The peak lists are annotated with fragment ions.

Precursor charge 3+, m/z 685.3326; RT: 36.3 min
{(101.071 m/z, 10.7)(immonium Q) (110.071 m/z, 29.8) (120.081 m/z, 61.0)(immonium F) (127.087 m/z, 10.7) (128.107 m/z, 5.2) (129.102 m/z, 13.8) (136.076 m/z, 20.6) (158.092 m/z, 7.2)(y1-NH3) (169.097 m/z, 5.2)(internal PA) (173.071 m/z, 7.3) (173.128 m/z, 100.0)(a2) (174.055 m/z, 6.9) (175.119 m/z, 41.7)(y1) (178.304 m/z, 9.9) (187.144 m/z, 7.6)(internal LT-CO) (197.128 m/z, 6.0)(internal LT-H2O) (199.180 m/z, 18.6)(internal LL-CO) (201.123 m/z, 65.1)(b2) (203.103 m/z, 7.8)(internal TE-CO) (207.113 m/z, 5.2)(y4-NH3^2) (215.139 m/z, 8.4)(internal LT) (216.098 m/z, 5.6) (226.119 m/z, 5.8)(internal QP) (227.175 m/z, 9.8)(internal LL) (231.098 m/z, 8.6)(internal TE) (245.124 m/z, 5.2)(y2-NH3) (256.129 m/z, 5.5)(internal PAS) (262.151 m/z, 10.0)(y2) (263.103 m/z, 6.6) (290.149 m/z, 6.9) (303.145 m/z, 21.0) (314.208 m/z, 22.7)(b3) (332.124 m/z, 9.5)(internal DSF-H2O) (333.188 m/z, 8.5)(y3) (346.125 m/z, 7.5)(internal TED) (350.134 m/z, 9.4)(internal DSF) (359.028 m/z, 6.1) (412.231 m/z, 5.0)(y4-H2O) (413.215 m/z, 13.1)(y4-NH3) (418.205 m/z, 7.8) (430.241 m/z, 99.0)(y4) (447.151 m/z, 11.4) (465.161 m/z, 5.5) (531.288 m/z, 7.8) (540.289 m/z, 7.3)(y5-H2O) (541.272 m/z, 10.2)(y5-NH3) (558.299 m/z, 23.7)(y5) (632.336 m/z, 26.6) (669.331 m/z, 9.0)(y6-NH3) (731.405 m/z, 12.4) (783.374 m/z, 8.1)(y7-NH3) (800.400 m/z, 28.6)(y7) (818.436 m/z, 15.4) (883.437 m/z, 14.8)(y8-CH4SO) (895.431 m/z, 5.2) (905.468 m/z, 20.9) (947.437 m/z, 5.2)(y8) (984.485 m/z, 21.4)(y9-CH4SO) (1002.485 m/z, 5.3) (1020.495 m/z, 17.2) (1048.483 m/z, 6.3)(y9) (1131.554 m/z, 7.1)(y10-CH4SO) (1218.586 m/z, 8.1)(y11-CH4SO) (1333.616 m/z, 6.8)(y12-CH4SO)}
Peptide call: TVLLTEDSFTM(+15.99)NQQPASR
Conf.: 99%
Modified residues: oxidation on M11
Formula: C86H140N24O32S
Precursor mass error: -1.3 ppm
Matched intensity: 72%
Measured neutral mass: 2052.976 Da
Specificity: one end was not made by the enzyme
Stretches of unproven order: T1-V2, L4-F9, N12-Q13

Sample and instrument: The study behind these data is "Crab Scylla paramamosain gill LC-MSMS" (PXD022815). The material is from Scylla paramamosain. Digestion was done with trypsin. Instrument: Orbitrap Fusion Lumos (fragmentation by HCD).